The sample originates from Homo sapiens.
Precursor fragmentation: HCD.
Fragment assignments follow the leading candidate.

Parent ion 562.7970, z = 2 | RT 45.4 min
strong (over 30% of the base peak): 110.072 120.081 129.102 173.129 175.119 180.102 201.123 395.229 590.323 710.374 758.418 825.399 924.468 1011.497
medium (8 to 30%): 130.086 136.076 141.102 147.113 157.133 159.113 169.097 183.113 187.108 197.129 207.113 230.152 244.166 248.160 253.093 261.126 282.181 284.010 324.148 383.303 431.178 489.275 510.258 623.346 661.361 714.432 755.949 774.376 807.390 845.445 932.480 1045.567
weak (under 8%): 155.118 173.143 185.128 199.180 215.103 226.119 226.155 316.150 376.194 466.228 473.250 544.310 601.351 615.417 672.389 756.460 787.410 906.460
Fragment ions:
y(1) +K: 147.113
y(2) +T: 248.160
y(3) +F: 395.229
y(4) +D: 510.258
y(5) +L: 623.346
y(6) +S: 710.374
y(7) +D: 825.399
y(8) +V: 924.468
y(9) +S: 1011.497
b(2) +IS: 201.123
y(1)-H2O: 129.102
y(1)-NH3: 130.086
y(2)-H2O: 230.152
y(7)-H2O: 807.390
y(8)-H2O: 906.460
b(2)-H2O: 183.113
b(3)-H2O: 282.181
a(2): 173.129
internal SV-CO: 159.113
internal SV-H2O: 169.097
internal SV: 187.108
internal VD: 215.103
internal DSL: 316.150
internal DSLD: 431.178
imm F: 120.081
What it could be:
#1 ISVDSLDFTK (0.99)
Explained intensity: 55% | Protein's organism: Homo sapiens | Observed mass: 1123.579 Da | Residues the ladder does not order: none